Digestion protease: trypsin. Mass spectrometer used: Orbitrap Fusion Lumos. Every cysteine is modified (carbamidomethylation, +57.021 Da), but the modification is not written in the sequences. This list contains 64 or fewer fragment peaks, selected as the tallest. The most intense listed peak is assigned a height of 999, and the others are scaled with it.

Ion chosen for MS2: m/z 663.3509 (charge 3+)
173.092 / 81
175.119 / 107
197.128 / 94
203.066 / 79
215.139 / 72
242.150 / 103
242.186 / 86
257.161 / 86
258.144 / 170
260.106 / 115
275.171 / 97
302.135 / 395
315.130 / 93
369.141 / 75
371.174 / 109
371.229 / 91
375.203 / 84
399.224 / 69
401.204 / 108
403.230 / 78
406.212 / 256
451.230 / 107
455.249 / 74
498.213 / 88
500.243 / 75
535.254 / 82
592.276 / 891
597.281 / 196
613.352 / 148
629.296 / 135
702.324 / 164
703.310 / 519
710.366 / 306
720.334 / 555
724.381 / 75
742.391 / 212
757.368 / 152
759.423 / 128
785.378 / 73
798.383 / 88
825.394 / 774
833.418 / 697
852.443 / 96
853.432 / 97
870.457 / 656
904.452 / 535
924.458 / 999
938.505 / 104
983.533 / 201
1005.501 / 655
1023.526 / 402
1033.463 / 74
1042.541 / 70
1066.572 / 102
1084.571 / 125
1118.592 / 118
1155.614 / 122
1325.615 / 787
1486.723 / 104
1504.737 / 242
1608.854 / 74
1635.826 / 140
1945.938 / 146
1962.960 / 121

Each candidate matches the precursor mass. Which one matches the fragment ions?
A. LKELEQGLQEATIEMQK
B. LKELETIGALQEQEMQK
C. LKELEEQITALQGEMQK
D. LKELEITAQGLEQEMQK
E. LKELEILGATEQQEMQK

Answer: C
Matched b and y ions: 8 for A, 7 for B, 17 for C, 7 for D and 7 for E.

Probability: 99%
What each peak is:
m/z 592.276: y5
m/z 833.418: y7
m/z 870.457: b7
m/z 1005.501: y9
m/z 720.334: y6
m/z 904.452: y8
m/z 703.310: y6-NH3
m/z 406.212: y3
m/z 1504.737: y13
m/z 742.391: b6
m/z 983.533: b8
m/z 258.144: y2-NH3
m/z 702.324: y6-H2O
m/z 613.352: b5
m/z 1155.614: b10
m/z 1118.592: y10
m/z 260.106: int MQ
m/z 1486.723: y13-H2O
m/z 242.150: int QI
m/z 1066.572: b9-H2O
m/z 853.432: b7-NH3
m/z 275.171: y2
m/z 852.443: b7-H2O
m/z 197.128: int IT-H2O
m/z 315.130: int QGE
m/z 371.229: b3
m/z 242.186: b2
m/z 257.161: y2-H2O
m/z 535.254: y4
m/z 173.092: int TA
m/z 724.381: b6-H2O
m/z 215.139: int IT